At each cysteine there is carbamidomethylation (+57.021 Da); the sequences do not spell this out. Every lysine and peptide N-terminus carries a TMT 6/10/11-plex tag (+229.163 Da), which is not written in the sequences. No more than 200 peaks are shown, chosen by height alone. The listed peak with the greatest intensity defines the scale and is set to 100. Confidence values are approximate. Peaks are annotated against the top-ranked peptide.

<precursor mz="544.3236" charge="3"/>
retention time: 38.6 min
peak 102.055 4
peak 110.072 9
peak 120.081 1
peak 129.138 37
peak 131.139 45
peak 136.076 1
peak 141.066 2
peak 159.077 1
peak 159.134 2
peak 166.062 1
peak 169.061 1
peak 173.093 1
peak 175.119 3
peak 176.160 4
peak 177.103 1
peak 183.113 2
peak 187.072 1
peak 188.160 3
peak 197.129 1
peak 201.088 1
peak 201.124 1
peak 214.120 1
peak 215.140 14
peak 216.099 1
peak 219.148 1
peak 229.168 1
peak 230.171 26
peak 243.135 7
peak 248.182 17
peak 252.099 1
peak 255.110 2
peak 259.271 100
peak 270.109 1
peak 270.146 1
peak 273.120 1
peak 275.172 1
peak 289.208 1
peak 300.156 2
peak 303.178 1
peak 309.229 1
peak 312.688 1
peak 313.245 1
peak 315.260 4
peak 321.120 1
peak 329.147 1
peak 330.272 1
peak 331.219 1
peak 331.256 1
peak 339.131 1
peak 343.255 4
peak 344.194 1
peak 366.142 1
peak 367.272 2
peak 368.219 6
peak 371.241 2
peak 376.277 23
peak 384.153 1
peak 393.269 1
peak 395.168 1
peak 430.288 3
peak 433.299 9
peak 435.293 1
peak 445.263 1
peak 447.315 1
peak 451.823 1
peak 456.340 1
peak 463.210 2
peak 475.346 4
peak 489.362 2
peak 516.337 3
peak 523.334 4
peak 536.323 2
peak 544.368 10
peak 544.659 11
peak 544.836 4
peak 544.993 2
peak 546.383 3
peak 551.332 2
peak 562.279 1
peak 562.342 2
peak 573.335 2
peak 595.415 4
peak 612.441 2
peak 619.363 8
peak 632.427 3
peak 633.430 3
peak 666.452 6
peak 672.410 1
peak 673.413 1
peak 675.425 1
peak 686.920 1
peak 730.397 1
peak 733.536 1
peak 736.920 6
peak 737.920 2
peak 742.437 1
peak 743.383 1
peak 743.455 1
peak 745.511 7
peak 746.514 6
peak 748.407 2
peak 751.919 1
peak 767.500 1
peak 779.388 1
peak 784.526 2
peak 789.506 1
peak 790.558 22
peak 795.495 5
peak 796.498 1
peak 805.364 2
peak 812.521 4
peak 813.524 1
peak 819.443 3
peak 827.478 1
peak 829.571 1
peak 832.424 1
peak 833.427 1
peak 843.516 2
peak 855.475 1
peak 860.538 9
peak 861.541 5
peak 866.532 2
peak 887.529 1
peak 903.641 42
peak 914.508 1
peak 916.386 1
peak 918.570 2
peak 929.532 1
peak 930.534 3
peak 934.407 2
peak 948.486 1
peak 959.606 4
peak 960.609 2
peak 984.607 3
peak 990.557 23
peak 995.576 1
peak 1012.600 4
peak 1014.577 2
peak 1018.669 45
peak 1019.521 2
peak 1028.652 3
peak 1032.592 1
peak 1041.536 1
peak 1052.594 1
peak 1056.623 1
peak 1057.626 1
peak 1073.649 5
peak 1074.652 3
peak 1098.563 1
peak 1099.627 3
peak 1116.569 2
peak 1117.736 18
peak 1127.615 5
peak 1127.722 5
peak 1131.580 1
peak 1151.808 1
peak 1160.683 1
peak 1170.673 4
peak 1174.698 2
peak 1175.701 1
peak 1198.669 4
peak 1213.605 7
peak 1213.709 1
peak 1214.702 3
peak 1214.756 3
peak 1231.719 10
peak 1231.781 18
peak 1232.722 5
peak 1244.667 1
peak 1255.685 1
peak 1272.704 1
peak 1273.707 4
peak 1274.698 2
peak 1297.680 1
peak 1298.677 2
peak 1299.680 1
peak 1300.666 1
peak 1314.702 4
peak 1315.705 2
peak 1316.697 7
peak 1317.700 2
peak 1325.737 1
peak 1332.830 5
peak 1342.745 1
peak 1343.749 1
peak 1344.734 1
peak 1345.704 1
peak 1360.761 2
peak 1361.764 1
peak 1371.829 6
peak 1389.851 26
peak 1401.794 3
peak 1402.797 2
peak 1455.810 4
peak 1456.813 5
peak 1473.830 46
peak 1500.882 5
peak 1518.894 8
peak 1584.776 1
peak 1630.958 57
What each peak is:
376.277	y(1) +K
433.299	y(2) +G
562.342	y(3) +E
619.363	y(4) +G
748.407	y(5) +E
819.443	y(6) +A
948.486	y(7) +E
1019.521	y(8) +A
343.255	b(1) +L
456.340	b(2) +L
612.441	b(3) +R
812.521	b(5) +AE
1012.600	b(7) +AE
1198.669	b(9) +GE
1255.685	b(10) +G
730.397	y(5)-H2O
595.415	b(3)-NH3
666.452	b(4)-NH3
795.495	b(5)-NH3
866.532	b(6)-NH3
995.576	b(7)-NH3
1052.594	b(8)-NH3
315.260	a(1)
784.526	a(5)
984.607	a(7)
1170.673	a(9)
1630.958	prec
102.055	immonium E
230.171	intact tag
129.138	tag reporter
131.139	tag reporter
796.498	b(5)-NH3 M+1
813.524	b(5) M+1
Sequence: LLRAEAEGEGK
Posterior probability: 90%
Competing matches: none
Modifications: only the fixed ones
Formula: C65[13C]8H125N17[15N]2O22
Precursor mass error: +2.1 ppm
Bond coverage: 10 of 10
Protein match: Cell wall hydrolase CwlJ (cwlJ, P42249)
Protein positions: 17-27
Neutral mass: 1629.949 Da
Order not fixed by the main ion series: none

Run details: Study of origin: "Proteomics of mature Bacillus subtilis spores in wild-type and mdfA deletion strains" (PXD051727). The sample was obtained from Bacillus subtilis PY79. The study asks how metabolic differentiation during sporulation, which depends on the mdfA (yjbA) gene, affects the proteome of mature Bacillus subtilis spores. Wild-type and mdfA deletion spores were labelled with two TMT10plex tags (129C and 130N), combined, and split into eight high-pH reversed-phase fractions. Recorded for this sample: strain: PY79; material: mature spores; extract: high pH reversed-phase peptide fraction; fraction: 3. Protein digestion was performed with trypsin. Mass spectrometer: Orbitrap Fusion.